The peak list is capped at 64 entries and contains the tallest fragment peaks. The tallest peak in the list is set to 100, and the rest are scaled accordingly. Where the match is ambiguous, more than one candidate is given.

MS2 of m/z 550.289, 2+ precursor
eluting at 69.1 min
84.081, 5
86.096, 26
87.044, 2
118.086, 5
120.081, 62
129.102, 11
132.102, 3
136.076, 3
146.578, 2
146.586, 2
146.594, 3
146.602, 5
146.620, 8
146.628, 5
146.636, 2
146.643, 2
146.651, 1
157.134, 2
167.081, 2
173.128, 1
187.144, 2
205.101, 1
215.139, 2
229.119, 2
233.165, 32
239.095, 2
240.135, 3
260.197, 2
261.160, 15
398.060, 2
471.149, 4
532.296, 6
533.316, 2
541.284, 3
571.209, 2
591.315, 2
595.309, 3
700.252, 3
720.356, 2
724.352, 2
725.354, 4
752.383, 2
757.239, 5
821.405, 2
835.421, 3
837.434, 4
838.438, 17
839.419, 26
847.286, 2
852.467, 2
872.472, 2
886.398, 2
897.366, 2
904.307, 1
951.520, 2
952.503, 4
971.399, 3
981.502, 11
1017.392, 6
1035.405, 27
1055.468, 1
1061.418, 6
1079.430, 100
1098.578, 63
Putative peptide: FLSSFEEKI
Estimated probability: 99%
Competing matches: none in contention
PTMs: none
Elemental formula: C52H78N10O16
Theoretical neutral mass: 1098.5597 Da
Bonds covered: 5 of 8
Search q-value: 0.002
Protein's organism: Homo sapiens
Observed mass: 1098.563 Da
Stretches of unproven order: S4-E7
Identified fragments: Imm-K-17 = 84.08 | Imm-L/I = 86.10 | Imm-F = 120.08 | y1 = 132.10 | a2 = 233.17 | y2 = 260.20 | b2 = 261.16 | parent-18^2 = 541.28 | y6 = 752.38 | y7-18 = 821.41 | y7 = 839.42 | y8 = 952.50

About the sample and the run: Biological source: Homo sapiens. These peptides were analyzed without prior protease digestion. Instrument for these spectra: Orbitrap Fusion.